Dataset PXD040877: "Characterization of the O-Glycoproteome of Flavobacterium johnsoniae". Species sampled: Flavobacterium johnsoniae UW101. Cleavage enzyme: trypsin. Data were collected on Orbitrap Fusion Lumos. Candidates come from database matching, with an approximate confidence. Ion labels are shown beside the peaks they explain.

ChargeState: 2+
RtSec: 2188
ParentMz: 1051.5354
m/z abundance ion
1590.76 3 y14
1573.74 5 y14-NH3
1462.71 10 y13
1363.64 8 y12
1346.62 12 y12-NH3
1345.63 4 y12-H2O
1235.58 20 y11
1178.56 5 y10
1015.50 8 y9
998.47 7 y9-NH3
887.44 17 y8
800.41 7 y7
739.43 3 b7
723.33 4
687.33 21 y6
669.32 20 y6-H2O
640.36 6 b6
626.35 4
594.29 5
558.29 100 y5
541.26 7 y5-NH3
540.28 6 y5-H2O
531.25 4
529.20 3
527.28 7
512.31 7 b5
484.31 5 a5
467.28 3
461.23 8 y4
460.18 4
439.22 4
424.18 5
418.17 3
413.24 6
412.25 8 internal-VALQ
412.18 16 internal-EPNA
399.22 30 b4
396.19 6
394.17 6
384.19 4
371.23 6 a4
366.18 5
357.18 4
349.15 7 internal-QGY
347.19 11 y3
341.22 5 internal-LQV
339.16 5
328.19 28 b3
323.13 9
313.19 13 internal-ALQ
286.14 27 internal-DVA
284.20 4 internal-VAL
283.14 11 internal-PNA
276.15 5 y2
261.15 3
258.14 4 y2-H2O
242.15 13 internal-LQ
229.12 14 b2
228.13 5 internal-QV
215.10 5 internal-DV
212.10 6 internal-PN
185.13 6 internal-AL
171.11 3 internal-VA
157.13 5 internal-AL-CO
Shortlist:
* IDVALQVQGYQSIEPNAEK, 0.99
Modifications: none
Molecular formula: C92H148N24O32
Calculated monoisotopic mass: 2101.0691 Da
Precursor error: -6.1 ppm
Share of listed intensity explained: 85%
Source protein: S1 motif domain-containing protein (Fjoh_2783, A5FG69)
Measured neutral mass: 2101.056 Da
Residues the ladder does not order: I1-D2, E18-K19